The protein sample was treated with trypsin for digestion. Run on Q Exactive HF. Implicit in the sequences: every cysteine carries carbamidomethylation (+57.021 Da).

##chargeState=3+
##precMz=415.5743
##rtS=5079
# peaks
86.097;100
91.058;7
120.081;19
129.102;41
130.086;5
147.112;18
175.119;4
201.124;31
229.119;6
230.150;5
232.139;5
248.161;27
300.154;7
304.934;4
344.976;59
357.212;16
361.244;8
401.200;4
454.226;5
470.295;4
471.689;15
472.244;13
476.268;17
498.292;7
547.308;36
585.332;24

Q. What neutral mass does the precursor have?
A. Using (m/z − 1.00728) × 3, the mass is 1243.701 Da.

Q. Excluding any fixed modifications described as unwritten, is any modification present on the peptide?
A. No, none to report.

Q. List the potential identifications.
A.
  DIKDLIADLTK | 0.99

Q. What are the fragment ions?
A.
m/z 86.097: immonium L/I
m/z 129.102: y1-H2O
m/z 130.086: y1-NH3
m/z 147.112: y1
m/z 201.124: a2
m/z 229.119: b2
m/z 230.150: y2-H2O
m/z 248.161: y2
m/z 300.154: int IAD
m/z 357.212: b3
m/z 361.244: y3
m/z 401.200: int ADLT
m/z 454.226: b4-H2O
m/z 470.295: int IKDL
m/z 472.244: b4
m/z 476.268: y4
m/z 547.308: y5
m/z 585.332: b5

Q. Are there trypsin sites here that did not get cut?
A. Total missed: 1 (after K3).